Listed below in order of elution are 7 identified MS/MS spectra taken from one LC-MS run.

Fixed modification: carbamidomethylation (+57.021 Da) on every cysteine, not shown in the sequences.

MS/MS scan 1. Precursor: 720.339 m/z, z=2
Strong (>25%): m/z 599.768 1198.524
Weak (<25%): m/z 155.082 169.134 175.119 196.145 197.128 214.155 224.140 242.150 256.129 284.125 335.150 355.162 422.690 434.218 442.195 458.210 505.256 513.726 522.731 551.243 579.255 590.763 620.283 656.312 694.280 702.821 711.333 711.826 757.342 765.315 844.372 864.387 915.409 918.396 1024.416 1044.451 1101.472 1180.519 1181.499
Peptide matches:
1. QLPGEASHDAVCR 99%
Calculated mass: 1438.6623 Da
Precursor neutral mass: 1438.663 Da
Identified fragments:
ion	m/z
internal PG	155.082
y1	175.119
a2	214.155
b2-H2O	224.140
b2	242.150
internal PGE	284.125
y2	335.150
internal PGEA	355.162
y7++	422.690
y3	434.218
internal PGEAS	442.195
y8++	458.210
y4	505.256
y9-H2O++	513.726
y9++	522.731
y10++	551.243
internal PGEASH	579.255
y11-H2O++	590.763
y11++	599.768
y5	620.283
y12++	656.312
precursor-H2O++	711.333
precursor-NH3++	711.826
y6	757.342
y7	844.372
y8	915.409
b9-NH3	918.396
y9	1044.451
y10	1101.472
y11-H2O	1180.519
y11-NH3	1181.499
y11	1198.524

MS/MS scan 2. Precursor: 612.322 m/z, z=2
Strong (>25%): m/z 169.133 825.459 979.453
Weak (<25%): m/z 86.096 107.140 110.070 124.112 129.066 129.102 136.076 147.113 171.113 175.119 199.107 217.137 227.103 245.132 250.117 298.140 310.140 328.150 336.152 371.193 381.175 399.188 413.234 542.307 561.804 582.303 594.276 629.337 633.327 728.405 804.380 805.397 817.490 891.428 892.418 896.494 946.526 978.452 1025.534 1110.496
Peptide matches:
1. TPEAPVSPAQAR 99%
Calculated mass: 1222.6306 Da
Precursor neutral mass: 1222.629 Da
Identified fragments:
ion	m/z
a2	171.113
y1	175.119
b2	199.107
internal PE	227.103
internal PEA	298.140
b3-H2O	310.140
b3	328.150
a4	371.193
b4-H2O	381.175
b4	399.188
y8++	413.234
y5	542.307
y11++	561.804
y6	629.337
y7	728.405
y8	825.459
y9	896.494
y10	1025.534

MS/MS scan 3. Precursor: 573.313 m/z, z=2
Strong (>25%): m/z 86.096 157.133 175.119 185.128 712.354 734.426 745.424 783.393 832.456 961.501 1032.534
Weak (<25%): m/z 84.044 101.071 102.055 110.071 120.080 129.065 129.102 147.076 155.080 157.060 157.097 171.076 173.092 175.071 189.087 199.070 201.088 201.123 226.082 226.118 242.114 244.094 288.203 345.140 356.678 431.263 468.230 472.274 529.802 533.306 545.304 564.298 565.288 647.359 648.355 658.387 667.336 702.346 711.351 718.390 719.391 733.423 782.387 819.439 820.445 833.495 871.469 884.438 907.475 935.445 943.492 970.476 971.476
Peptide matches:
1. LAESLESLQR 98%
Calculated mass: 1144.6088 Da
Precursor neutral mass: 1144.611 Da
Identified fragments:
ion	m/z
imm E-H2O	84.044
imm L/I	86.096
imm Q	101.071
imm E	102.055
a2	157.133
internal AE-CO	173.092
y1	175.119
b2	185.128
internal AE	201.088
internal SL	201.123
b7-H2O	712.354
y6	745.424
y7	832.456
y8-H2O	943.492
y8	961.501
y9	1032.534

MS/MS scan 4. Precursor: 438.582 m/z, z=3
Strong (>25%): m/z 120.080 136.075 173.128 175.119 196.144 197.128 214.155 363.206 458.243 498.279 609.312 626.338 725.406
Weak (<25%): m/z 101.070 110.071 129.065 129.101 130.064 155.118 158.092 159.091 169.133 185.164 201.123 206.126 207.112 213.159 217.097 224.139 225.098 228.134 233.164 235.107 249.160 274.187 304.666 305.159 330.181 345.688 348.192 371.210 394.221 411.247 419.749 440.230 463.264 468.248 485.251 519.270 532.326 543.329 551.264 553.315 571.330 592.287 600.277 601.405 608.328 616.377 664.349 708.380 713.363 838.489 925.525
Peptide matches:
1. QIFSIVQSHVR 99%
Calculated mass: 1312.7252 Da
Precursor neutral mass: 1312.724 Da
Identified fragments:
ion	m/z
a1	101.070
imm H	110.071
imm F	120.080
y1-NH3	158.092
internal SI-CO	173.128
y1	175.119
internal IV-CO	185.164
internal SI	201.123
y3++	206.126
internal FS-CO	207.112
internal IV	213.159
a2	214.155
internal FS-H2O	217.097
b2-H2O	224.139
internal SH	225.098
internal VQ	228.134
internal FS	235.107
y2	274.187
y5-H2O++	304.666
y5-NH3++	305.159
internal IFS-H2O	330.181
internal IFS	348.192
y6++	363.206
b3-H2O	371.210
y3-NH3	394.221
y3	411.247
y7++	419.749
b4-H2O	458.243
y8++	463.264
y4	498.279
b5-H2O	571.330
y5-H2O	608.328
y5-NH3	609.312
y5	626.338
y6-NH3	708.380
y6	725.406
y7	838.489
y8	925.525

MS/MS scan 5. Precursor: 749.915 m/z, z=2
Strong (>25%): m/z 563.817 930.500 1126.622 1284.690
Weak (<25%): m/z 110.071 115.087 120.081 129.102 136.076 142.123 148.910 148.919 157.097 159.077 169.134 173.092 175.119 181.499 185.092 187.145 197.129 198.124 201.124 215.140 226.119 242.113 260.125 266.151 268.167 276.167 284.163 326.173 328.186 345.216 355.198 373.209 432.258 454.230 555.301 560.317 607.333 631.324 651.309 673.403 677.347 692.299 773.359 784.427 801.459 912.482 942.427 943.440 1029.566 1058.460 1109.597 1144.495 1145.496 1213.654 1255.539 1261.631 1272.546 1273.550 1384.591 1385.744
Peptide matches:
1. ITASPVEQLQGVTR 99%
Calculated mass: 1497.8151 Da
Precursor neutral mass: 1497.815 Da
Identified fragments:
ion	m/z
internal GV-CO	129.102
internal GV	157.097
internal AS	159.077
internal TA	173.092
y1	175.119
internal SP	185.092
a2	187.145
b2-H2O	197.129
internal VT	201.124
b2	215.140
internal TAS-H2O	242.113
internal TAS	260.125
internal SPV-H2O	266.151
b3-H2O	268.167
y2	276.167
internal SPV	284.163
internal PVE	326.173
a4	345.216
b4-H2O	355.198
b4	373.209
y4	432.258
internal PVEQ	454.230
y10-NH3++	555.301
y5	560.317
y10++	563.817
y11++	607.333
y6	673.403
y7-NH3	784.427
y7	801.459
y8	930.500
y9	1029.566
y10-NH3	1109.597
y10	1126.622
y11	1213.654
y12	1284.690
y13	1385.744

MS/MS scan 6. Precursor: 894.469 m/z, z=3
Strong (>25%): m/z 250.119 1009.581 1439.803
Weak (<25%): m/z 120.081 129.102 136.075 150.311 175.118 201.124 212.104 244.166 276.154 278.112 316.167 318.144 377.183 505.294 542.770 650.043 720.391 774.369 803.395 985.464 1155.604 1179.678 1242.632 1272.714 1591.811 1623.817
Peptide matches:
1. IPETAFDPNVASPYGLPSSLLHSLR 90%
Calculated mass: 2680.3861 Da
Precursor neutral mass: 2680.385 Da
Identified fragments:
ion	m/z
imm F	120.081
imm Y	136.075
y1	175.118
internal SL	201.124
internal PN	212.104
internal PYG	318.144
y9++	505.294
b7	774.369
b9	985.464
y9	1009.581
y11	1179.678
y13	1439.803

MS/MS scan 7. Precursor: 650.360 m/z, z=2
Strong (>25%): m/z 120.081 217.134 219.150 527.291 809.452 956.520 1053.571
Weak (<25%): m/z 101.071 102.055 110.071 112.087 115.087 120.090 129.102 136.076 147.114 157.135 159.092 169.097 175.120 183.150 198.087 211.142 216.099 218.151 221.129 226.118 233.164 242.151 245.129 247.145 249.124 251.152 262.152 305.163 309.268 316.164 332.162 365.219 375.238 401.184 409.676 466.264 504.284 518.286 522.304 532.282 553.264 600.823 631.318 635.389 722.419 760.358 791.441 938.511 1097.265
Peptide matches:
1. VFPFSSLFLSR 99%
Calculated mass: 1298.7023 Da
Precursor neutral mass: 1298.705 Da
Identified fragments:
ion	m/z
imm R-NH3	112.087
imm F	120.081
y1	175.120
internal FP-CO	217.134
a2	219.150
internal FP	245.129
b2	247.145
y2	262.152
internal PFS	332.162
y3	375.238
y9-H2O++	518.286
y4	522.304
y9++	527.291
y10++	600.823
y5	635.389
y6	722.419
y7-H2O	791.441
y7	809.452
y8-H2O	938.511
y8	956.520
y9	1053.571

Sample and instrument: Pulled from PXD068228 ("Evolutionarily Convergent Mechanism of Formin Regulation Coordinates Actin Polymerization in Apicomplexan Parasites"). Organism of origin: Toxoplasma gondii ME49. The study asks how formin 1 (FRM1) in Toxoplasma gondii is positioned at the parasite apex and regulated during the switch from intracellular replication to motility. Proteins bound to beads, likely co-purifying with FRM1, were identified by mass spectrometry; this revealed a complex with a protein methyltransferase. Recorded for this sample: strain: ME49; extract: in-gel tryptic digest. Proteolysis was carried out with trypsin. What were the spectra measured on? Orbitrap Eclipse.